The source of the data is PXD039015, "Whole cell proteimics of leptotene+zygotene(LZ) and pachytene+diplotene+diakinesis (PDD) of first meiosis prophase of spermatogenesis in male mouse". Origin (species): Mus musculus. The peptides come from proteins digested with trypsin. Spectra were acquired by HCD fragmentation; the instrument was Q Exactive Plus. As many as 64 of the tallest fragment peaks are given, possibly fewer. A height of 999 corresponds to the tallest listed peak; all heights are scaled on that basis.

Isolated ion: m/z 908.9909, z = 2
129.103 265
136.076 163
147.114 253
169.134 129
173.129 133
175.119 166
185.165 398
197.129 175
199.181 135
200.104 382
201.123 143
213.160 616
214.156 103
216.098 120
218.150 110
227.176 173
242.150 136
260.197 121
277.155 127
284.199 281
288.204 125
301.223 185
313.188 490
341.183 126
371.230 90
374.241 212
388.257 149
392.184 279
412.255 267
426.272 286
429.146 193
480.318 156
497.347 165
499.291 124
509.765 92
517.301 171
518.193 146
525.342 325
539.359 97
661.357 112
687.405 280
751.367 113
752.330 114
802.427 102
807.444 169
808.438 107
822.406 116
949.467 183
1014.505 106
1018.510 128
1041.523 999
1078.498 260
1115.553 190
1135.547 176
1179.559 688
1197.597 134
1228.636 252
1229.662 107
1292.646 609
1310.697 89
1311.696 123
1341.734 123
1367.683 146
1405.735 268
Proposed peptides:
#1 VLAQLLTEM[+15.9949]DGIEQLK (secure)
Mods: oxidation on M9
Molecular formula: C79H137N19O27S
Monoisotopic mass: 1815.9652 Da
Error: +1.1 ppm
Explained intensity: 50%
Protein: ATPase family gene 2 protein homolog A (Afg2a, Q3UMC0)
Residues: 749-764
Organism: Mus musculus
Order not fixed by the main ion series: V1-L2, G11-I12
Peak annotations: 1179.559 y10 | 213.160 b2 | 1292.646 y11 | 313.188 int(LAQ) | 185.165 a2 | 525.342 b5 | 426.272 int(LAQL) | 284.199 b3 | 687.405 y6 | 1405.735 y12 | 412.255 b4 | 129.103 y1-18 | 1078.498 y9 | 147.114 y1 | 1115.553 y10-64 | 949.467 y8 | 517.301 y4 | 497.347 a5 | 388.257 y3 | 499.291 y4-18 | 1341.734 y12-64 | 260.197 y2 | 802.427 y7 | 371.230 y3-17